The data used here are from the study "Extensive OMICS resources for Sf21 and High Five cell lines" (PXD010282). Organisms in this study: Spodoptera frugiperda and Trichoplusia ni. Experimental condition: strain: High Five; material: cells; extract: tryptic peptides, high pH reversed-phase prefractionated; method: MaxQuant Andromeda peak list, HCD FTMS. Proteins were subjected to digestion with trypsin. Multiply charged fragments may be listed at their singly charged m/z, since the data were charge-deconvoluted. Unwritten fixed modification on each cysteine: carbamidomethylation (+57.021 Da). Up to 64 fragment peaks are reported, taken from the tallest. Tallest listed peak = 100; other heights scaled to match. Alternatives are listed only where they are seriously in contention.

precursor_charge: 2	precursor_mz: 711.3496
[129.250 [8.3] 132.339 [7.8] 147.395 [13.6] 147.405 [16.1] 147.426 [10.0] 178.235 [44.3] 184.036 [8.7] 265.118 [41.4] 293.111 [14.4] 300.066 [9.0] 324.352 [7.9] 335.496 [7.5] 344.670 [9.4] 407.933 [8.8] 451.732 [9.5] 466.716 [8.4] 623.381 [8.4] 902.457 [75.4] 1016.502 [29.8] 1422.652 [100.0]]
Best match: EYINPENQSTVK (90%)
Elemental formula: C61H96N16O23
Matched intensity: 39%
Cleavages seen: 3 of 11
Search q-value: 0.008
Peak assignments:
902.46	y8
265.12	a2
1016.50	y9
293.11	b2
451.73	y8²⁺